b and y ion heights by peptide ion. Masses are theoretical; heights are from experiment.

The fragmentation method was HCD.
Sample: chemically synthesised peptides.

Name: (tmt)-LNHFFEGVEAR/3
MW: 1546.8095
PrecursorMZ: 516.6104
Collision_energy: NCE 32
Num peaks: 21
175.119 10 y1
246.156 35 y2
297.682 85 b3 2+
343.254 6 b1
371.216 38 b4 2+
375.199 7 y3
404.203 1 y7 2+
444.750 12 b5 2+
457.297 65 b2
474.267 4 y4
509.271 12 b6 2+
531.289 52 y5
537.782 11 b7 2+
546.267 1 y9 2+
587.316 2 b8 2+
594.356 100 b3
651.838 3 b9 2+
660.331 60 y6
741.424 6 b4
807.400 82 y7
954.468 18 y8

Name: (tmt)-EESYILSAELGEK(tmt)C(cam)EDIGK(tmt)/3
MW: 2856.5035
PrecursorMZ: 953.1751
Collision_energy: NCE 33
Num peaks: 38
359.213 45 b1
376.276 32 y1
433.297 44 y2
488.255 46 b2
546.381 72 y3
575.287 57 b3
654.373 24 y7 2+
661.408 21 y4
718.895 2 y8 2+
738.351 100 b4
747.405 14 y9 2+
790.451 14 y5
803.947 15 y10 2+
851.435 88 b5
868.469 9 y11 2+
903.987 9 y12 2+
950.481 24 y6
954.522 7 b13 2+
964.519 43 b6
1004.045 14 y14 2+
1034.537 9 b14 2+
1051.551 24 b7
1060.587 9 y15 2+
1099.059 3 b15 2+
1122.588 10 b8
1142.119 3 y16 2+
1156.572 24 b16 2+
1185.635 5 y17 2+
1251.631 27 b9
1307.739 9 y7
1364.715 10 b10
1421.736 4 b11
1436.782 3 y8
1493.803 15 y9
1550.779 7 b12
1606.887 7 y10
1735.930 5 y11
1893.999 4 y13

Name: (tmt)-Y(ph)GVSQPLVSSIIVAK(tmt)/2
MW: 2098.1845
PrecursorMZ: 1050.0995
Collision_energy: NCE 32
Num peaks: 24
376.276 93 y1
447.313 84 y2
473.200 25 b1
530.221 14 b2
546.381 55 y3
629.290 41 b3
659.465 33 y4
716.322 20 b4
772.549 11 y5
844.380 100 b5
859.581 19 y6
946.613 66 y7
1045.682 24 y8
1054.517 28 b7
1153.586 41 b8
1158.766 5 y9
1255.819 84 y10
1383.877 9 y11
1440.734 6 b11
1470.909 15 y12
1553.818 13 b12
1626.999 5 y14
1652.886 13 b13
1723.923 11 b14

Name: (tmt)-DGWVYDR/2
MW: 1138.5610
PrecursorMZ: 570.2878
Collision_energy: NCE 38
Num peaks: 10
175.119 88 y1
290.146 5 y2
345.197 100 b1
402.219 5 b2
453.209 4 y3
588.298 26 b3
687.366 30 b4
795.378 92 y6
850.430 6 b5
965.457 28 b6

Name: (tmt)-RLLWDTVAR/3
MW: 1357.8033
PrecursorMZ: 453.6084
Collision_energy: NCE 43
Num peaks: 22
175.119 74 y1
193.639 35 b1 2+
246.156 18 y2
250.181 7 b2 2+
306.723 7 b3 2+
345.224 15 y3
386.271 16 b1
399.763 7 b4 2+
446.272 62 y4
457.276 100 b5 2+
499.355 2 b2
507.800 15 b6 2+
557.335 3 b7 2+
561.299 37 y5
592.853 2 b8 2+
612.439 4 b3
747.378 13 y6
798.519 1 b4
860.462 4 y7
913.546 8 b5
973.547 3 y8
1014.593 1 b6

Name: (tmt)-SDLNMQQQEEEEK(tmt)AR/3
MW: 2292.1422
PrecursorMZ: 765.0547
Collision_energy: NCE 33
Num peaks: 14
175.119 40 y1
302.211 20 y3 2+
366.732 20 y4 2+
431.253 20 y5 2+
432.229 80 b2
495.775 20 y6 2+
545.313 40 b3
659.356 100 b4
790.397 40 b5
918.455 40 b6
931.467 60 y13 2+
990.542 20 y6
1060.023 40 b14 2+
1119.584 20 y7

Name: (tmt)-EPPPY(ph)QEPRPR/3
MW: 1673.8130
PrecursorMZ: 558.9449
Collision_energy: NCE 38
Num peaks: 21
175.119 6 y1
214.640 1 y3 2+
263.166 100 y4 2+
272.172 16 y2
327.688 8 y5 2+
359.213 45 b1
391.717 8 y6 2+
428.273 1 y3
456.266 32 b2
525.326 10 y4
561.758 8 y8 2+
610.285 18 y9 2+
654.368 2 y5
658.811 14 y10 2+
702.332 4 b9 2+
782.427 1 y6
893.401 2 b5
1025.456 1 y7
1122.509 4 y8
1150.502 2 b7
1219.562 1 y9

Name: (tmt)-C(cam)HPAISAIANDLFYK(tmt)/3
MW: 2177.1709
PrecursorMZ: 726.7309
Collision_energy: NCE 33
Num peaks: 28
264.134 3 b2 2+
312.660 8 b3 2+
348.178 93 b4 2+
376.276 63 y1
390.201 7 b1
404.720 72 b5 2+
448.237 67 b6 2+
483.755 100 b7 2+
527.260 53 b2
539.339 98 y2
540.297 30 b8 2+
575.816 18 b9 2+
632.837 7 b10 2+
686.407 77 y3
690.351 53 b11 2+
695.350 15 b4
746.893 5 b12 2+
799.492 23 y4
808.434 12 b5
895.466 3 b6
914.518 12 y5
966.503 10 b7
1028.561 17 y6
1079.587 5 b8
1099.599 17 y7
1150.624 2 b9
1212.683 3 y8
1370.752 2 y10

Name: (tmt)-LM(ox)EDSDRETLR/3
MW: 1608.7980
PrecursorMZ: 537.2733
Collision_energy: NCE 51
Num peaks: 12
175.119 100 y1
288.203 16 y2
337.701 35 y5 2+
343.254 47 b1
389.251 29 y3
395.214 8 y6 2+
438.730 34 y7 2+
490.290 5 b2
496.244 4 y8 2+
518.293 34 y4
560.765 2 y9 2+
619.332 1 b3

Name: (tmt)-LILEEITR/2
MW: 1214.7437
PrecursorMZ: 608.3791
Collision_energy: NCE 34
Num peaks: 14
175.119 61 y1
276.167 7 y2
343.254 57 b1
389.251 33 y3
456.338 33 b2
518.293 34 y4
569.422 24 b3
647.336 12 y5
698.465 52 b4
760.420 33 y6
827.508 100 b5
873.504 54 y7
940.592 35 b6
1041.639 17 b7

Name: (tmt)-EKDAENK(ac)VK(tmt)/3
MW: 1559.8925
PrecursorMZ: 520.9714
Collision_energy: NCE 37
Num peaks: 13
301.671 3 b3 2+
323.228 3 y3 2+
359.213 7 b1
376.276 100 y1
475.344 65 y2
487.308 9 b2
543.785 9 b7 2+
602.335 16 b3
645.450 12 y3
673.372 9 b4
759.493 8 y4
802.414 9 b5
916.457 11 b6

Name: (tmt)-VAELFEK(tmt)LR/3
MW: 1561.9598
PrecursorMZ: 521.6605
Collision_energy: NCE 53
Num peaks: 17
175.119 74 y1
288.203 11 y2
323.234 5 y3 2+
329.239 55 b1
400.276 60 b2
517.832 2 y6 2+
529.318 100 b3
617.871 3 y8 2+
642.402 26 b4
645.461 3 y3
774.503 3 y4
789.471 6 b5
918.513 4 b6
921.572 4 y5
1034.656 2 y6
1163.699 1 y7
1234.736 4 y8

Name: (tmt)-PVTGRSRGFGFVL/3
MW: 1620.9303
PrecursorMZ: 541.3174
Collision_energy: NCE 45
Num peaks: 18
132.102 97 y1
231.170 59 y2
327.223 10 b1
370.734 21 b5 2+
414.250 7 b6 2+
426.291 100 b2
492.301 10 b7 2+
519.796 3 y9 2+
520.812 7 b8 2+
527.339 24 b3
584.361 21 b4
594.346 17 b9 2+
598.830 7 y11 2+
622.857 62 b10 2+
696.391 21 b11 2+
795.451 10 y7
827.494 7 b6
882.483 14 y8

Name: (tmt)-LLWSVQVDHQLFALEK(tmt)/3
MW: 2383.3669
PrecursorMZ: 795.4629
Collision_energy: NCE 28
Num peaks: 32
343.254 6 b1
376.276 23 y1
456.338 6 b2
505.318 33 y2
539.329 3 y7 2+
607.858 30 y8 2+
618.402 28 y3
642.418 3 b3
654.369 32 b9 2+
665.372 5 y9 2+
689.440 40 y4
714.906 3 y10 2+
718.398 100 b10 2+
729.450 4 b4
774.940 93 b11 2+
778.935 2 y11 2+
828.518 5 b5
836.508 48 y5
848.475 37 b12 2+
871.986 2 y13 2+
883.993 29 b13 2+
940.535 11 b14 2+
949.592 25 y6
956.577 4 b6
965.025 2 y14 2+
1005.057 7 b15 2+
1021.567 4 y15 2+
1055.645 3 b7
1077.651 9 y7
1170.672 10 b8
1307.731 2 b9
1329.736 1 y9